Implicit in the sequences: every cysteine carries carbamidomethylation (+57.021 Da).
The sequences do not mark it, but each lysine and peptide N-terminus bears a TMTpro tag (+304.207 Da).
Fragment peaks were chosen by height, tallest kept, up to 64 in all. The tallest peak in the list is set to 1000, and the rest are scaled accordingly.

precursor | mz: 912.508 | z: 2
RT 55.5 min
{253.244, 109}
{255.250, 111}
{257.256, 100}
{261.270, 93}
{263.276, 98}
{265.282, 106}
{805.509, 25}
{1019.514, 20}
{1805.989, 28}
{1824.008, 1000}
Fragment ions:
- y5, 805.509
- b8, 1019.514
- prec, 1824.008
Suggested sequence: AESGGGQQPSAVK (confidence 0.60)
Observed mass: 1823.001 Da

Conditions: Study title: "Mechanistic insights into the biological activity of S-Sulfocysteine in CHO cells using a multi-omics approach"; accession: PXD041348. Sample: Cricetulus griseus. Sample details: run type: fraction series; strain: CHO-K1 GS; material: cells; extract: tryptic peptides, high pH reversed-phase fraction; fraction: fraction 2. Enzymatic digestion was performed using trypsin. Source instrument: timsTOF Pro.